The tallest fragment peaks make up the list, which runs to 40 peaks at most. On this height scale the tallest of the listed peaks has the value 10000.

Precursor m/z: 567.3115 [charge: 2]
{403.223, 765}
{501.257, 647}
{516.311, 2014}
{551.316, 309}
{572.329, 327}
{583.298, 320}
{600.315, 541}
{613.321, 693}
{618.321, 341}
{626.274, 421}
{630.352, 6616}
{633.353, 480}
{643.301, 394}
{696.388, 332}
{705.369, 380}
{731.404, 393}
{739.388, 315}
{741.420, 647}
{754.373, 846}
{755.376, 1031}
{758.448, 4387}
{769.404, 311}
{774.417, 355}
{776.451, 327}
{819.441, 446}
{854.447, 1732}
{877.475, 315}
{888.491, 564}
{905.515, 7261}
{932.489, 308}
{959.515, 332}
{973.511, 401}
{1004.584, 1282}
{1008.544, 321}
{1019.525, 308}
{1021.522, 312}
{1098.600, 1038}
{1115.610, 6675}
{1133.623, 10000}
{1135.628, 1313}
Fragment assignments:
403.22,y3
516.31,y4
630.35,y5
758.45,y6
905.52,y7
1004.58,y8
618.32,b5
731.40,b6
959.52,b8
613.32,y5-NH3
741.42,y6-NH3
888.49,y7-NH3
600.32,b5-H2O
1133.62,prec
Leading candidate: EVFKNLIDR
How sure: very high
Alternative assignments: none found
PTMs: none | Chemical formula: C51H84N14O15 | Precursor mass error: -13.8 ppm | Explained intensity: 64% | Bond coverage: 7 of 8 | From protein: N-alpha-acetyltransferase 16, NatA auxiliary subunit (NAA16, Q6N069) | Location: 245-253

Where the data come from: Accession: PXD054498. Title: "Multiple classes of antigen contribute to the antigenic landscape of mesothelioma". Biological source: Homo sapiens. Conditions of this sample: material: pleural effusion cells; clinical group: epithelioid malignant pleural mesothelioma; extract: HLA class I peptides (W6/32 immunoprecipitation). Enzyme field: none; sample not digested. Spectrometer: Bruker Daltonics timsTOF series.